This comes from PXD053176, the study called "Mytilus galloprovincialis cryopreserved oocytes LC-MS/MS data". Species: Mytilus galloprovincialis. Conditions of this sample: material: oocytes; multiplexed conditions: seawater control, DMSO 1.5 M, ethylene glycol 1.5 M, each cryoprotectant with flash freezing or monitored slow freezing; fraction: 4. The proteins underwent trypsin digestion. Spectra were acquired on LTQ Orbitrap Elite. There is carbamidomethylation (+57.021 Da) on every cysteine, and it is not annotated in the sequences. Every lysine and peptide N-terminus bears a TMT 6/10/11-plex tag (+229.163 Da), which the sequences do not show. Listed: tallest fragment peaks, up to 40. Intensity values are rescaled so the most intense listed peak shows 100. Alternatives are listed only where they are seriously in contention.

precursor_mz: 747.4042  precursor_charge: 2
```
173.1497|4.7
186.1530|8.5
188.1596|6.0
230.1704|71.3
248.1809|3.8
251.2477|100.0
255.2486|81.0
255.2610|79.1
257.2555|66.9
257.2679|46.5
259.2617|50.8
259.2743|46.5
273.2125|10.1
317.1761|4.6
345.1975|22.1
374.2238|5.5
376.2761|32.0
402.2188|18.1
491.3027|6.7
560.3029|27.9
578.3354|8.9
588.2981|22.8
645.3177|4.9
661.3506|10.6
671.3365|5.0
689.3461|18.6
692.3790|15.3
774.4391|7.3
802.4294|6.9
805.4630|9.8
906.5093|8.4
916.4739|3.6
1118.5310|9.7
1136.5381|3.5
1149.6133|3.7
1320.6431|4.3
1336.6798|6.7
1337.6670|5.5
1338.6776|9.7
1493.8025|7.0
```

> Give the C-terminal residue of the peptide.
Lysine [K].

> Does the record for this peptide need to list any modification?
None.

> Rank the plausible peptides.
DGWTLNSDK (confidence 99%)

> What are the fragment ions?
y1 = 376.2761, y2 = 491.3027, y3 = 578.3354, y4 = 692.3790, y5 = 805.4630, y6 = 906.5093, y8 = 1149.6133, b1 = 345.1975, b2 = 402.2188, b3 = 588.2981, b4 = 689.3461, b5 = 802.4294, b6 = 916.4739, b8 = 1118.5310, b4-H2O = 671.3365, a2 = 374.2238, a3 = 560.3029, a4 = 661.3506, a5 = 774.4391, precursor = 1493.8025, tag ion = 230.1704

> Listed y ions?
y1, y2, y3, y4, y5, y6 and y8.

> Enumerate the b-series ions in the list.
b1, b2, b3, b4, b5, b6 and b8.

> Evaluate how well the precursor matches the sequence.
The computed m/z is 747.4037; the error is therefore +0.7 ppm.

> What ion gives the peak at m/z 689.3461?
m/z 689.3461 is due to b4, that is, the first 4 residues (DGWT), charge 1+.